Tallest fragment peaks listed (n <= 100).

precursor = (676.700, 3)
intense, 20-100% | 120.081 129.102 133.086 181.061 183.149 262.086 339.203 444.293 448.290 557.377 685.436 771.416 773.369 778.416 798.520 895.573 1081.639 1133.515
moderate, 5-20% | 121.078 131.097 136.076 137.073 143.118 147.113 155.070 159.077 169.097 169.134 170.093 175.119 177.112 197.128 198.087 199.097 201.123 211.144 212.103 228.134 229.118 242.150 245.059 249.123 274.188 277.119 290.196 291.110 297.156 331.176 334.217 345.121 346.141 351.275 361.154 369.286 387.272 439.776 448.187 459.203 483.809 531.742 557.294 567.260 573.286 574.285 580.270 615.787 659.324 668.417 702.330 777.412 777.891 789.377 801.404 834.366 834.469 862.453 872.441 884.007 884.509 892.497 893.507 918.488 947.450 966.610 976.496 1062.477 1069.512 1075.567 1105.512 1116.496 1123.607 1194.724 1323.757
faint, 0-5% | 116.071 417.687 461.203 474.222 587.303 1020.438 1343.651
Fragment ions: y1 +R = 175.119; y2 +V = 274.188; y3 +I = 387.272; y4 +G = 444.293; y5 +I = 557.377; y6 +Q = 685.436; y7 +L = 798.520; y8 +P = 895.573; y8++ = 448.290; y9 +A = 966.610; y9++ = 483.809; y10 +D = 1081.639; y11 +I = 1194.724; y12 +E = 1323.757; y15++ +SEK = 834.469; y16++ +V = 884.007; b2 +NM(+15.99) = 262.086; b3 +V = 361.154; b4 +S = 448.187; b7 +EKE = 834.366; b7++ = 417.687; b8 +I = 947.450; b9 +D = 1062.477; b9++ = 531.742; b10 +A = 1133.515; b10++ = 567.260; b11++ +P = 615.787; b12 +L = 1343.651; y8-NH3++ = 439.776; b2-CH4SO = 198.087; b2-NH3 = 245.059; b3-CH4SO = 297.156; b10-CH4SO = 1069.512; b10-NH3 = 1116.496; b17-H2O++ = 918.488; a10 = 1105.512; internal AP = 169.097; internal PL-CO = 183.149; internal ID-CO = 201.123; internal PL = 211.144; internal ID = 229.118; internal LQ = 242.150; internal PLQ = 339.203; internal SEKE = 474.222; y16++ isotope = 884.509
Proposed sequence: NM(+15.99)VSEKEIDAPLQIGIVR, near certain
PTMs: oxidation on M2; Monoisotopic mass: 2027.0721 Da; Bonds covered: 15 of 17; Residues whose order the peaks leave open: N1-M2, E5-K6

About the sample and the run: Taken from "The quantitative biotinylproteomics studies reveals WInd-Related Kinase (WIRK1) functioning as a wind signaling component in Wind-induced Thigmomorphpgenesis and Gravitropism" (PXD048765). The sample material stems from Arabidopsis thaliana. Aerial tissue urea extraction, streptavidin enrichment of biotinylproteins, SDS-PAGE in-gel trypsin digestion, streptavidin enrichment of biotinylpeptides, C18 nanoLC, Orbitrap Fusion Lumos, HCD, data-dependent acquisition. The sample: material: aerial parts; treatment: wind 4 m/s for 5 min; genotype: MKK1-TurboID transgenic. Spectra were acquired on Orbitrap Fusion Lumos.